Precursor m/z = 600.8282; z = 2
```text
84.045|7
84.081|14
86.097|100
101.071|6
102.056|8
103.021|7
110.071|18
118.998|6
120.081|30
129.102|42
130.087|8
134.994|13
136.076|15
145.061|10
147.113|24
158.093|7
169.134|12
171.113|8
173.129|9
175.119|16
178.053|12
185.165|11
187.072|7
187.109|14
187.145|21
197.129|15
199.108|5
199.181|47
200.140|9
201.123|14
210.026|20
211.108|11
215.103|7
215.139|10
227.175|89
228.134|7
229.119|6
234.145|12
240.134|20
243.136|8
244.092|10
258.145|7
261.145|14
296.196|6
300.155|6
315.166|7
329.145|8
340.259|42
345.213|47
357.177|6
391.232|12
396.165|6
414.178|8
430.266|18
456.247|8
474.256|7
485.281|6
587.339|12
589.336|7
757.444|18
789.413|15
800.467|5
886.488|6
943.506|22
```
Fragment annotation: 147.113 y1 +K, 345.213 y3 +PT, 474.256 y4 +E, 587.339 y5 +L, 757.444 y7 +GI, 886.488 y8 +E, 943.506 y9 +G, 145.061 b1 +[Carbamyl]-T, 258.145 b2 +L, 315.166 b3 +G, 129.102 y1-H2O, 130.087 y1-NH3, 456.247 y4-H2O, 240.134 b2-H2O, 244.092 internal-GEG, 300.155 internal-LGE, 357.177 internal-LGEG, 84.045 immonium E-H2O, 84.081 immonium K-NH3, 86.097 immonium L/I, 102.056 immonium E
Ranking:
1. [Carbamyl]-TLGEGILEPTK (probable, 90%)
Modified residues: carbamylation on the N-terminus | Elemental formula: C52H89N13O19 | Calculated monoisotopic mass: 1199.6398 Da | Error: +1.7 ppm | Intensity explained: 39% | Taxon: Saccharomyces cerevisiae | Observed mass: 1199.642 Da

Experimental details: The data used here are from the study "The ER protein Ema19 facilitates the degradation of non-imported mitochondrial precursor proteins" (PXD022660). Species in the dataset: Chlamydomonas reinhardtii and Saccharomyces cerevisiae. Digest: trypsin. Instrument for these spectra: Q Exactive HF. Fragment peaks have been charge-reduced to 1+ wherever their charge could be determined.